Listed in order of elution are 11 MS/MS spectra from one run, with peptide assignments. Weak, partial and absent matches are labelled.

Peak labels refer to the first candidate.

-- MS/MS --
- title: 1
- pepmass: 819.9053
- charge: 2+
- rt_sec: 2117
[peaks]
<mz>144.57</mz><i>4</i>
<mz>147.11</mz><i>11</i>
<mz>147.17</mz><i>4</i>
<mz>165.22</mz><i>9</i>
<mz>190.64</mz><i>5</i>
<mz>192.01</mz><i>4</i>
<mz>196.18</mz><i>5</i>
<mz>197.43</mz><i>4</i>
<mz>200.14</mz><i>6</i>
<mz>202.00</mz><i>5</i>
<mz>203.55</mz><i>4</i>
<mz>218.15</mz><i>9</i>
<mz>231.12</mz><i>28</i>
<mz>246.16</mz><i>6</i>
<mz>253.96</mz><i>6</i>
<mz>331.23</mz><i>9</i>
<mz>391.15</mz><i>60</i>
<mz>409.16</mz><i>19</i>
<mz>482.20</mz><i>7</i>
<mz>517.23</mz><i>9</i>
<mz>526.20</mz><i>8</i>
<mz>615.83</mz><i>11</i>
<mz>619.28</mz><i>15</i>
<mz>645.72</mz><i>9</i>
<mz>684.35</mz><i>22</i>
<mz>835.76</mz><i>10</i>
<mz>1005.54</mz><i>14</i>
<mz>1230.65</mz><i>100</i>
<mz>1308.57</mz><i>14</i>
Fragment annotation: 147.11: y1 +K; 218.15: y2 +A; 331.23: y3 +L; 1005.54: y10; 1230.65: y12 +PQ; 615.83: y12++; 684.35: y13++ +H; 409.16: b3 +C(+39.99)KH; 517.23: b9++; 619.28: b11++ +FG; 1308.57: b12 +A; 200.14: y2-H2O; 391.15: b3-H2O
Potential peptides: {"C(+39.99)KHPQAQEAFGALAK": 0.75}

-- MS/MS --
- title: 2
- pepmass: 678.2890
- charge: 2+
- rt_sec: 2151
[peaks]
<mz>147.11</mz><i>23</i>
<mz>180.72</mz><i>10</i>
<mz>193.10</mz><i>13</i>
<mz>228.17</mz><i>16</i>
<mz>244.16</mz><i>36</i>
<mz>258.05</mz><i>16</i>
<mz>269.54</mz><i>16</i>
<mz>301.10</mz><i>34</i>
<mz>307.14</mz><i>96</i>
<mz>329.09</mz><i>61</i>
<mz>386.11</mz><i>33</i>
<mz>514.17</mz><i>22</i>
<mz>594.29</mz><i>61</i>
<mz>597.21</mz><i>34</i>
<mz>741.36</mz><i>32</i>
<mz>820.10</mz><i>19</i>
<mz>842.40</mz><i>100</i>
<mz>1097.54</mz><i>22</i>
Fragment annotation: 147.11: y1 +K; 307.14: y2 +C(+57.02); 594.29: y5 +SSI; 741.36: y6 +F; 842.40: y7 +T; 258.05: b3 +C(+39.99)GG; 329.09: b4 +A; 386.11: b5 +G; 514.17: b6 +Q; 597.21: b7-H2O; 301.10: a4
Potential peptides: {"C(+39.99)GGAGQTFSSIC(+57.02)K": 0.70}

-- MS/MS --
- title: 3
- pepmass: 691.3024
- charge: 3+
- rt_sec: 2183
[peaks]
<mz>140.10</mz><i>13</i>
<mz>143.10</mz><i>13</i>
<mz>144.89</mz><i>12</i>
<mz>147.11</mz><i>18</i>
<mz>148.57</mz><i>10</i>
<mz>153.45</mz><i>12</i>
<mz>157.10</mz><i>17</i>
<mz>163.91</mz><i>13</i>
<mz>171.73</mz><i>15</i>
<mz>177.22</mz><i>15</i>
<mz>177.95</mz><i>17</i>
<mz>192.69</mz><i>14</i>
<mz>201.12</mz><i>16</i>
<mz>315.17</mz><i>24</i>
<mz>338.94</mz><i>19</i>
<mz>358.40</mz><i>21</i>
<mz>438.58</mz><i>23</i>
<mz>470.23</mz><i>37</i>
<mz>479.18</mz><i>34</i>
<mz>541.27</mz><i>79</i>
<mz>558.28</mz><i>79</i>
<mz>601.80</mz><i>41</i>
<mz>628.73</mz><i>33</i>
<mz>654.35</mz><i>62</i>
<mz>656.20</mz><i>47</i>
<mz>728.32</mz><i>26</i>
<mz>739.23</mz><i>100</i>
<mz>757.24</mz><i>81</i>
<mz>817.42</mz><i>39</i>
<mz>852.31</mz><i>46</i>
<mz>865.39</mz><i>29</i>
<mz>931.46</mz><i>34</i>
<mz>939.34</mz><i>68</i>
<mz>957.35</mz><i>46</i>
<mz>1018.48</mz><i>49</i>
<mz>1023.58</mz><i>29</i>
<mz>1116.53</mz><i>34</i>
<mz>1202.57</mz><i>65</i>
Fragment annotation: 147.11: y1 +K; 470.23: y4 +HEG; 541.27: y5 +A; 654.35: y6 +I; 817.42: y7 +Y; 931.46: y8 +N; 1018.48: y9 +S; 558.28: y10++ +P; 1202.57: y11 +S; 601.80: y11++; 656.20: b6; 757.24: b7 +T; 957.35: b9 +IS; 479.18: b9++; 315.17: y3-H2O; 739.23: b7-H2O; 852.31: b8-H2O; 939.34: b9-H2O; 201.12: int(IS)
Potential peptides: {"C(+39.99)THGGC(+57.02)TISPSNYIAHEGK": 0.70}

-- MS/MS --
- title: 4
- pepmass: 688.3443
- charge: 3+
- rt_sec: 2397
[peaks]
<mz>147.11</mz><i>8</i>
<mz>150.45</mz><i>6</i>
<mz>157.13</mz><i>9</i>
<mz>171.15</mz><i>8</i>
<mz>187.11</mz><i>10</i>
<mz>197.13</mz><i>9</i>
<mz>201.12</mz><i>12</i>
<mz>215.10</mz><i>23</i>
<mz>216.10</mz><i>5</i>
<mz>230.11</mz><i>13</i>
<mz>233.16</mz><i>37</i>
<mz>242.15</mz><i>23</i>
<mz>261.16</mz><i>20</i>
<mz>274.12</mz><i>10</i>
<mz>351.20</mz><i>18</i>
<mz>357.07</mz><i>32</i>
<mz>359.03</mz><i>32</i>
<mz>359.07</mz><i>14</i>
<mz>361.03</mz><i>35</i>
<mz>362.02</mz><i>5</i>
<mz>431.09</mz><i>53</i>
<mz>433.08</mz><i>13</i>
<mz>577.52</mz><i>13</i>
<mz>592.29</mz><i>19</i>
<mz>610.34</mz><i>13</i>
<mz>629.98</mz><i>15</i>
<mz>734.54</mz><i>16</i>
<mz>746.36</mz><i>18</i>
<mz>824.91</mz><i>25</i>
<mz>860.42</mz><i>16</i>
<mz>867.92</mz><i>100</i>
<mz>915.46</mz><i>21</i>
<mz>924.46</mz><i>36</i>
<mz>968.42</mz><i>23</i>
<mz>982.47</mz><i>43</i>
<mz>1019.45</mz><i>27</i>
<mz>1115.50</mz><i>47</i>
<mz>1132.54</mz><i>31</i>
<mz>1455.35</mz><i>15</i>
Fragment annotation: 147.11: y1 +K; 351.20: y3 +FG; 746.36: y12++; 867.92: y15++ +SGV; 924.46: y16++ +I; 215.10: b2 +VD; 915.46: y16-H2O++; 187.11: a2
Potential peptides: {"VDISGVNTEKFDDKYFGK via the M+1 peak": 0.90}
Order not shown by the fragments: V1-D2, S4-V6, N7-Y15, F16-G17

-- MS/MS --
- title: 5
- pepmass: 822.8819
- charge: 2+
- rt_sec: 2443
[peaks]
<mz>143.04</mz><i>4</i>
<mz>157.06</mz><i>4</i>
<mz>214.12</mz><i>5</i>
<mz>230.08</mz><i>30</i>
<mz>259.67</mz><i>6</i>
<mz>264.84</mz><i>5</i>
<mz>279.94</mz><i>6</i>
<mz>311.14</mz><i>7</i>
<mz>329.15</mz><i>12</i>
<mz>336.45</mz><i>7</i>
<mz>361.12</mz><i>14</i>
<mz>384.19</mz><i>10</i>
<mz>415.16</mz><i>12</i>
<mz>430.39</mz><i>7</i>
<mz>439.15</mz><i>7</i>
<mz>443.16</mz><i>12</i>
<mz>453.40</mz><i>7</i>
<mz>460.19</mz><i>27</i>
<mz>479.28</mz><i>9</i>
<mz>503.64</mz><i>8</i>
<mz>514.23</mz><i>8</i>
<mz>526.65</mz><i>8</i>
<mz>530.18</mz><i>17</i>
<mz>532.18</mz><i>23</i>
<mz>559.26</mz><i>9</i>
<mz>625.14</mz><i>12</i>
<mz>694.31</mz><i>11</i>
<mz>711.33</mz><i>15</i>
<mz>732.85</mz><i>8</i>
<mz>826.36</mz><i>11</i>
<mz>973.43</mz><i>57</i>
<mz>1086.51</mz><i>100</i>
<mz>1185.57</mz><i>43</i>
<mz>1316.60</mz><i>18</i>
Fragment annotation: 711.33: y6; 826.36: y7 +D; 973.43: y8 +F; 1086.51: y9 +L; 1185.57: y10 +V; 1316.60: y11 +M; 329.15: b3 +VN(+0.98)N; 460.19: b4 +M; 559.26: b5 +V; 694.31: y6-NH3; 311.14: b3-H2O; 443.16: b4-NH3; 230.08: int(N(+0.98)N); 361.12: int(N(+0.98)NM)
Potential peptides: {"VN(+0.98)NMVLFDQGTYDK": 0.45, "VNN(+0.98)MVLFDQGTYDK": 0.45}
The doubt is over which residue is modified.

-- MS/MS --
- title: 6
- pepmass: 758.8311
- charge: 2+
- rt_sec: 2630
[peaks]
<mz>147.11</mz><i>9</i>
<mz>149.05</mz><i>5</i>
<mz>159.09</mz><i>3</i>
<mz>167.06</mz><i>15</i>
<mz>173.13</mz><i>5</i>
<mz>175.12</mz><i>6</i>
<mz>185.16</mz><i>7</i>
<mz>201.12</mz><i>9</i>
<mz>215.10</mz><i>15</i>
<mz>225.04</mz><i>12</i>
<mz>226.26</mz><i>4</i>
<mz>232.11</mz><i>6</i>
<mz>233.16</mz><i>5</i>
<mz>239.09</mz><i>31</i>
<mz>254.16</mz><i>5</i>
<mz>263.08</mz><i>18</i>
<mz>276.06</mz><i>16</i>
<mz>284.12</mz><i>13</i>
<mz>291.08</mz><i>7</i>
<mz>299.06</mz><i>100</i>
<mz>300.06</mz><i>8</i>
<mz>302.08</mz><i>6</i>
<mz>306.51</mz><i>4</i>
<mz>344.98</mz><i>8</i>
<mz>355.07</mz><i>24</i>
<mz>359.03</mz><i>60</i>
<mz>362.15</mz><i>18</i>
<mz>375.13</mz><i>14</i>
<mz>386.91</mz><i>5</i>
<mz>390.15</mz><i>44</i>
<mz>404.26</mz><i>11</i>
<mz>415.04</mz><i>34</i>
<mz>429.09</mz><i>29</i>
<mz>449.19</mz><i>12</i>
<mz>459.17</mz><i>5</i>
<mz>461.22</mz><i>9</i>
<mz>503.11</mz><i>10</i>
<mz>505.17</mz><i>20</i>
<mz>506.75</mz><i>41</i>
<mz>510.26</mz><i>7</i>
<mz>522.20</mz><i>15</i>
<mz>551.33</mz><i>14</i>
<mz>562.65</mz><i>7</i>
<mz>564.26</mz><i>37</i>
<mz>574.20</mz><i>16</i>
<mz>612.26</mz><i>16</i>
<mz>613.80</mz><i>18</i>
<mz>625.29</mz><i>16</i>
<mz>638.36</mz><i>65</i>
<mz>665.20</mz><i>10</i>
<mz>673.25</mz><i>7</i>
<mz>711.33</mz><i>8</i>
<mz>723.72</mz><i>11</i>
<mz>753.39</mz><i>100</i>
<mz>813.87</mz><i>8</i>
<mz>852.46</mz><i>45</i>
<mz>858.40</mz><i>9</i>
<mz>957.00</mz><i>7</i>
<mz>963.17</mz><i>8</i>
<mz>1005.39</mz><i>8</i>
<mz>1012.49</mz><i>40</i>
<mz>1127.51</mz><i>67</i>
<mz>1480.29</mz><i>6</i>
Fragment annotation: 147.11: y1 +K; 404.26: y3 +TR; 551.33: y4 +F; 638.36: y5 +S; 753.39: y6 +D; 852.46: y7 +V; 1012.49: y8 +C(+57.02); 506.75: y8++; 1127.51: y9 +D; 564.26: y9++; 613.80: y10++ +V; 291.08: b2 +C(+39.99)F; 390.15: b3 +V; 505.17: b4 +D; 665.20: b5 +C(+57.02); 263.08: a2; 362.15: a3; 215.10: int(VD); 276.06: int(DC(+57.02)); 375.13: int(VDC(+57.02)); 522.20: int(FVDC(+57.02))
Potential peptides: {"C(+39.99)FVDC(+57.02)VDSFTRK": 0.75}

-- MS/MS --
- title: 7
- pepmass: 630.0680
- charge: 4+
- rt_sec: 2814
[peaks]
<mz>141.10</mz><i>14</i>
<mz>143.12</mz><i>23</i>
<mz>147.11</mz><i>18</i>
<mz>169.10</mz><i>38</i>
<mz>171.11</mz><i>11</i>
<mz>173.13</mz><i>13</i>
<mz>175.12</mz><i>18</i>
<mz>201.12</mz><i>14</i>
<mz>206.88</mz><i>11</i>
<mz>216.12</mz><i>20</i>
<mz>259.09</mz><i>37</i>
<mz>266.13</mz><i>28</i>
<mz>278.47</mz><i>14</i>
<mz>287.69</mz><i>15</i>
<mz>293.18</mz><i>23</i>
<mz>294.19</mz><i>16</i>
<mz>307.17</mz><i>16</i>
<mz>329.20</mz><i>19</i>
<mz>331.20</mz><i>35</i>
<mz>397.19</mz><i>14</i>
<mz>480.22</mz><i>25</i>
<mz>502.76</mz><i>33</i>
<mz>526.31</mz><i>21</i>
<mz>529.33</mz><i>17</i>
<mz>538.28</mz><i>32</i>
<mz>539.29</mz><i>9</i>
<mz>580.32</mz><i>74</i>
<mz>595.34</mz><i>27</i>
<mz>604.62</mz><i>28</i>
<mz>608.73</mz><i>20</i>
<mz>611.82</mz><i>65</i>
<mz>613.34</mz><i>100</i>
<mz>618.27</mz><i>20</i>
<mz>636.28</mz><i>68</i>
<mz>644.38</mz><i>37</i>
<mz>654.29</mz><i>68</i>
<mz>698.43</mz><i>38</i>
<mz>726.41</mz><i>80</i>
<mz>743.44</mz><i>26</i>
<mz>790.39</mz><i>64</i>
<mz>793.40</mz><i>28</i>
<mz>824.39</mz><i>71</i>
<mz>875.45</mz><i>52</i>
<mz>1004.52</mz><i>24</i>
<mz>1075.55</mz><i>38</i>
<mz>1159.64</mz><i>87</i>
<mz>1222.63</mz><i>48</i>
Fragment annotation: 147.11: y1 +K; 331.20: y3 +PS; 644.38: y6 +GQK; 743.44: y7 +V; 1004.52: y9 +C(+57.02)T; 502.76: y9++; 1075.55: y10 +A; 538.28: y10++; 1222.63: y11 +F; 611.82: y11++; 790.39: y14++ +EEV; 875.45: y16++ +GL; 266.13: b2 +HQ; 480.22: b4 +DV; 654.29: b6 +SS; 824.39: b8 +IG; 726.41: y7-NH3; 636.28: b6-H2O; 143.12: int(IG-CO); 171.11: int(IG); 173.13: int(SI-CO); 201.12: int(SI); 259.09: int(EE)
Potential peptides: {"HQDVSSIGLEEVFAC(+57.02)TVGQKPSK via the M+1 peak": 0.99}
Order not shown by the fragments: H1-Q2, D3-V4, E10-V12, C15-T16, G18-K20, P21-S22

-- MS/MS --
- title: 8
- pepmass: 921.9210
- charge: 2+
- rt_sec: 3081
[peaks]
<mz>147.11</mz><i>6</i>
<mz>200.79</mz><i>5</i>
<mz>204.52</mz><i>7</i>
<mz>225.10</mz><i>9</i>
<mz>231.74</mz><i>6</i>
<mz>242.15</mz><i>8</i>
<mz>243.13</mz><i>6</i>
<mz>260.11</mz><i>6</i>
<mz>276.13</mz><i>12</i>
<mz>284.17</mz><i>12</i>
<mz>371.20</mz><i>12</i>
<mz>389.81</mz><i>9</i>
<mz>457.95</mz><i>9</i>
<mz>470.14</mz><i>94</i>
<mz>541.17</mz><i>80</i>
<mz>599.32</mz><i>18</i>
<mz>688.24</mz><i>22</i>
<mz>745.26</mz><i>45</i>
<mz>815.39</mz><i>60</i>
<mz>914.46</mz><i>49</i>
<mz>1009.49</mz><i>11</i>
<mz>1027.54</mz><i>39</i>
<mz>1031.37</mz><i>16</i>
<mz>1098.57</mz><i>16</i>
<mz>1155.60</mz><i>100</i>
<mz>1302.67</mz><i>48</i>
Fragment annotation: 147.11: y1 +K; 284.17: y2 +H; 371.20: y3 +S; 599.32: y5 +DL; 815.39: y7 +SE; 914.46: y8 +V; 1027.54: y9 +L; 1098.57: y10 +A; 1155.60: y11 +G; 1302.67: y12 +F; 470.14: b3 +C(+39.99)YY; 541.17: b4 +A; 688.24: b5 +F; 745.26: b6 +G; 225.10: int(SH); 242.15: int(GAL); 276.13: int(AFG)
Potential peptides: {"C(+39.99)YYAFGALVSEDLSHK": 0.70}

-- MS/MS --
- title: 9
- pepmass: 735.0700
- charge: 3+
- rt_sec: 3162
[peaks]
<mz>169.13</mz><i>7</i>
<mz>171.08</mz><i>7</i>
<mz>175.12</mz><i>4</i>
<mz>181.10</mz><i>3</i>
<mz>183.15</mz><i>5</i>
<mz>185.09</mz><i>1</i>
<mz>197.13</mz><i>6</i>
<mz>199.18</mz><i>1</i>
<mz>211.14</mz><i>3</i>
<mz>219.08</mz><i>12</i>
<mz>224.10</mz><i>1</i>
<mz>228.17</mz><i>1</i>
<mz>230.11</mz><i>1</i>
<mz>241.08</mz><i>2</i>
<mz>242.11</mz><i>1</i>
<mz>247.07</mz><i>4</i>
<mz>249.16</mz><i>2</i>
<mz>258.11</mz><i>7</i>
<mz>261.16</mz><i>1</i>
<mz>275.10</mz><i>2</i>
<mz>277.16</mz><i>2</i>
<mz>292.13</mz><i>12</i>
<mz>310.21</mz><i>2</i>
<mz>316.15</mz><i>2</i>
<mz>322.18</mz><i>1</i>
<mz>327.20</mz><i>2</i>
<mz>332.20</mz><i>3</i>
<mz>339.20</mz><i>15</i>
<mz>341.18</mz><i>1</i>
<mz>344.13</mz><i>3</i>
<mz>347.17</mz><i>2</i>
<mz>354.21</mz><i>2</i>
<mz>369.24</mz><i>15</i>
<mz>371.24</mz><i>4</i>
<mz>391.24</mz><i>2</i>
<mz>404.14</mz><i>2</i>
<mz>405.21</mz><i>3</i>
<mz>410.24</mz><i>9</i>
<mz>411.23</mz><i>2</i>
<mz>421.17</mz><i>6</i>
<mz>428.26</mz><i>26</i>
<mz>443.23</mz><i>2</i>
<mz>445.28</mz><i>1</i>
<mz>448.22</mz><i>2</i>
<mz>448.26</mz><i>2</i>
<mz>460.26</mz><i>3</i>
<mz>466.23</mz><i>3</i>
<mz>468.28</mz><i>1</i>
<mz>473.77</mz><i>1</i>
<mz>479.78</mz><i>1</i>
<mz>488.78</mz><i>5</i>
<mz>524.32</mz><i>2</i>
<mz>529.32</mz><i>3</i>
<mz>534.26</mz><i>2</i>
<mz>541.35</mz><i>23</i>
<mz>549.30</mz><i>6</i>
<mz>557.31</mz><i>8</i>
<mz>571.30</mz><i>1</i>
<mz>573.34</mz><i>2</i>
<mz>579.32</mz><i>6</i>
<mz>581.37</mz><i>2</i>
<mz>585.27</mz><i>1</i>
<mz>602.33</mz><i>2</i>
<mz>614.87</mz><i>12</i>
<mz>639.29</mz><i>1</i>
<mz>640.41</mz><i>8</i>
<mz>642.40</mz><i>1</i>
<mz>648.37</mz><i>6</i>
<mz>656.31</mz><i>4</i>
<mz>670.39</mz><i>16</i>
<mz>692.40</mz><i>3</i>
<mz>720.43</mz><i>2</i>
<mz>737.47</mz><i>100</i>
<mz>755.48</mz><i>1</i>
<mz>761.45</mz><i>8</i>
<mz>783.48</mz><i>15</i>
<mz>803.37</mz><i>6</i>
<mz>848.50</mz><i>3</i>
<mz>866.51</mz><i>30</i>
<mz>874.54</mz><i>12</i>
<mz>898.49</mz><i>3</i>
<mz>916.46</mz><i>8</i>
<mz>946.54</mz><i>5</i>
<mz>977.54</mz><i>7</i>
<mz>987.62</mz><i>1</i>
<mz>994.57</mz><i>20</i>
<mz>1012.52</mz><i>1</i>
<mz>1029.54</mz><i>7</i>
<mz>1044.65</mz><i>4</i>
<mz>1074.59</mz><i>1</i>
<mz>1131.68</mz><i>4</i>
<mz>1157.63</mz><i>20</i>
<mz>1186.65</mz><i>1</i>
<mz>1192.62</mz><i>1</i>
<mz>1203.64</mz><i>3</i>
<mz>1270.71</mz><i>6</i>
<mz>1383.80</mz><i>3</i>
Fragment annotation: none made
Potential peptides: unknown

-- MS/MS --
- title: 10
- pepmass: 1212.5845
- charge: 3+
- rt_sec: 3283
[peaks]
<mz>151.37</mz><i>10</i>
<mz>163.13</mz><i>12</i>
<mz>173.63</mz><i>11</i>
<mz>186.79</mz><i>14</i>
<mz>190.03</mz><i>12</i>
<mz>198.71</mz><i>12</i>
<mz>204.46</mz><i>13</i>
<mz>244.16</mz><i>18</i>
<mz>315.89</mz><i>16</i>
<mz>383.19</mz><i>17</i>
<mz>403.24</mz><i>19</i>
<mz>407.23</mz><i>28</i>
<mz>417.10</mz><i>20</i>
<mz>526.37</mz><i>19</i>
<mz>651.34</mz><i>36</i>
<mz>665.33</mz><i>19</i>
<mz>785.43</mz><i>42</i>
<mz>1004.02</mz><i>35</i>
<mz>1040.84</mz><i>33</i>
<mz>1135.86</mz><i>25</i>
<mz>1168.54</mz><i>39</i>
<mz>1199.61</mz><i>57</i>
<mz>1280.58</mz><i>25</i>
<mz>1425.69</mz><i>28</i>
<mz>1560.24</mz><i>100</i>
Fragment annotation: 244.16: y2 +PK; 407.23: y3 +Y; 785.43: y6 +LHQ; 1199.61: y10; 1004.02: y17++; 1560.24: y26++; 651.34: b6; 1168.54: b10; 1425.69: y24-NH3++; 383.19: b4-H2O
Potential peptides: {"EVTALHDC(+57.02)LETIDETLDELHVAVEDLHQYPK via the M+3 peak": 0.90}
Order not shown by the fragments: E1-L5, D7-E10, T11-E14, T15-V21, A22-D25, L26-Q28, P30-K31

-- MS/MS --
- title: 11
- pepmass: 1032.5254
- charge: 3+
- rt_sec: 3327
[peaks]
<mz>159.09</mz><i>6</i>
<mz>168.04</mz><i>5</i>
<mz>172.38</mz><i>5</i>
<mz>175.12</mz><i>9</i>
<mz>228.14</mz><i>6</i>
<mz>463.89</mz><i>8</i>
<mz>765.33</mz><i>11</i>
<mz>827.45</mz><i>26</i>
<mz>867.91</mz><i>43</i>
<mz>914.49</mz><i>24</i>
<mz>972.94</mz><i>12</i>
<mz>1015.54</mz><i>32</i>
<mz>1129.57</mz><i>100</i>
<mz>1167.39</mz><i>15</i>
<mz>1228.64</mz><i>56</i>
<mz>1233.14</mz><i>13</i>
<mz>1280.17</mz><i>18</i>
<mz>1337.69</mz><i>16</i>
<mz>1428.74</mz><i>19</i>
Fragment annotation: 175.12: y1 +R; 827.45: y7; 914.49: y8 +S; 1015.54: y9 +T; 1129.57: y10 +N; 1228.64: y11 +V; 1428.74: y13 +SL; 765.33: b7; 867.91: b15-H2O++
Potential peptides: {"VGTYDTQLVEHFFQSLVNTSGMTLHIR via the M+2 peak": 0.85}
Order not shown by the fragments: V1-Q7, L8-Q14, S15-L16, G21-I26

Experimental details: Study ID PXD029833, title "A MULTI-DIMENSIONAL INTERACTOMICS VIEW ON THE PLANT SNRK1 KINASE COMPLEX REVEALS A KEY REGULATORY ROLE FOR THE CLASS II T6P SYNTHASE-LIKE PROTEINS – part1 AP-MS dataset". The sample material stems from Arabidopsis thaliana. The study maps the protein interaction landscape of the plant SnRK1 kinase complex in Arabidopsis. This part holds affinity purification–mass spectrometry runs of GSrhino-tagged SnRK1 subunits and interactors, expressed in cell cultures or seedlings, with some experiments using DSP cross-linking or digitonin. Peptides were generated by digestion with trypsin.